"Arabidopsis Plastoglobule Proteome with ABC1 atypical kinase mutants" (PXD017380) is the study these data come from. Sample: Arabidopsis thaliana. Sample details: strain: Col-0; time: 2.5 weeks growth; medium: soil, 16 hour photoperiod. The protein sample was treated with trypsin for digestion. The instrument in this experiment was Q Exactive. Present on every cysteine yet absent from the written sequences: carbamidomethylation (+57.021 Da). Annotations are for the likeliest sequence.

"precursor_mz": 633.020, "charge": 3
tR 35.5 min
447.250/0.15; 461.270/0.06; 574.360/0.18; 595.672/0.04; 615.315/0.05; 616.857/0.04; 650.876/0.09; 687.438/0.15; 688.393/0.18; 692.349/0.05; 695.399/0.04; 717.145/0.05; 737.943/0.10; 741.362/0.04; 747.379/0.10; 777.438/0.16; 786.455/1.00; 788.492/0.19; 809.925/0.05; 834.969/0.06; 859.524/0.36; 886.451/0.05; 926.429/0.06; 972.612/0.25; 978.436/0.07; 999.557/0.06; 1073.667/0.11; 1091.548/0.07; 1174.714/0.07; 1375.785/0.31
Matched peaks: 461.270 (y4), 574.360 (y5), 687.438 (y6), 688.393 (y13²⁺), 777.438 (y15-H2O²⁺), 786.455 (y15²⁺), 788.492 (y7), 834.969 (y16-NH3²⁺), 859.524 (y8), 972.612 (y9), 1073.667 (y10), 1091.548 (b12-H2O), 1174.714 (y11), 1375.785 (y13)
What it could be:
1. GGPNPVSNTTLATILDKAK, high
Elemental formula: C82H141N23O28
Matched intensity: 76%
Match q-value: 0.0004